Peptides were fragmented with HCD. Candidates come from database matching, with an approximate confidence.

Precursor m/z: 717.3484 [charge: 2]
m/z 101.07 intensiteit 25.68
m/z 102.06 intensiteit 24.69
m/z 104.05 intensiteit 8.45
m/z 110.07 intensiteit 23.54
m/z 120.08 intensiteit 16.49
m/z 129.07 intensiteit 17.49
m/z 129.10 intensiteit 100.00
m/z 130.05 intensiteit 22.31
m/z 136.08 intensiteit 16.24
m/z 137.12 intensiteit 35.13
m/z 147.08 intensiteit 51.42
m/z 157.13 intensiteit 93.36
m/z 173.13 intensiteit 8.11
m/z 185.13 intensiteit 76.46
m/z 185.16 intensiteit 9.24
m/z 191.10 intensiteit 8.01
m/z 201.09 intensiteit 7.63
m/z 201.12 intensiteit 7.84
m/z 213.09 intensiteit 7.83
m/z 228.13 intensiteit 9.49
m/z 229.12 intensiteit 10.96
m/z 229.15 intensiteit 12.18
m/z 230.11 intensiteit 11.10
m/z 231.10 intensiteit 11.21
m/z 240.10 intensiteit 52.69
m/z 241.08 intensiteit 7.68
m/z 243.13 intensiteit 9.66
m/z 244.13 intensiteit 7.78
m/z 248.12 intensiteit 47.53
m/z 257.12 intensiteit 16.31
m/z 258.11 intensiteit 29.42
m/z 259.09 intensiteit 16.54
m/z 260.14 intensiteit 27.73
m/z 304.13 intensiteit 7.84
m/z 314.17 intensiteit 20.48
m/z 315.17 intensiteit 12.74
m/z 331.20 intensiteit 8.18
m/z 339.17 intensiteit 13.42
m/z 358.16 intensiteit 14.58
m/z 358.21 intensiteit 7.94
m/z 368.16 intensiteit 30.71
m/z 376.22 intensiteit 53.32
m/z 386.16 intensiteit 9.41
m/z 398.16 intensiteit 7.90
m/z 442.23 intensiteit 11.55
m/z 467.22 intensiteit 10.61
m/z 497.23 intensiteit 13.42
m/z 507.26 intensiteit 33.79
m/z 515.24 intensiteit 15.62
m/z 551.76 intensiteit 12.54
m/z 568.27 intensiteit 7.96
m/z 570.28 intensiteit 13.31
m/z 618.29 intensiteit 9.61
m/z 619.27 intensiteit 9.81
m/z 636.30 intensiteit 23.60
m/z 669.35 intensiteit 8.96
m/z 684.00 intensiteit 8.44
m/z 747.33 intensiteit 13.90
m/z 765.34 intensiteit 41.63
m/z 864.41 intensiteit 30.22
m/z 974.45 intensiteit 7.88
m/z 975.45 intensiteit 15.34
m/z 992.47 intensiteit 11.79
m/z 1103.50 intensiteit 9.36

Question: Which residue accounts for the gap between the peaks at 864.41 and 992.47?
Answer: Observed difference: 128.06. Matching residue: glutamine (Q). Residue mass: 128.06.

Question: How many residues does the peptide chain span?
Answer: It contains 12 residues.

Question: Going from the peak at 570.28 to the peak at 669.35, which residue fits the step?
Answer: The separation is 99.07, consistent with valine (V) at residue mass 99.07.

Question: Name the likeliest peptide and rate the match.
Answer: ALEQQVEEMKTQ (99%)

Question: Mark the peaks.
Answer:
ion	m/z
y1+	147.08
y2+	248.12
y3+	376.22
y4+	507.26
y5+	636.30
y6+	765.34
y7+	864.41
y8+	992.47
b2+	185.13
b3+	314.17
b4+	442.23
b5+	570.28
b6+	669.35
y1-H2O+	129.07
y1-NH3+	130.05
y2-H2O+	230.11
y2-NH3+	231.10
y3-H2O+	358.21
y5-H2O+	618.29
y5-NH3+	619.27
y6-H2O+	747.33
y8-H2O+	974.45
y8-NH3+	975.45
y9-NH3+	1103.50
y9-H2O++	551.76
a2+	157.13
internal VE-CO	201.12
internal QV	228.13
internal VE	229.12
internal EQ-H2O	240.10
internal EE-H2O	241.08
internal LE	243.13
internal QQ	257.12
internal EQ	258.11
internal EE	259.09
internal MK	260.14
internal VEE	358.16
immonium Q	101.07
immonium E	102.06
immonium M	104.05

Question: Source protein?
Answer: Myosin-9 (MYH9, P35579), residues 1529 to 1540.

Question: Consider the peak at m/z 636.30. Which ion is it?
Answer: The annotation at m/z 636.30 is y5+, which stands for the last 5 residues (EMKTQ), charge 1+.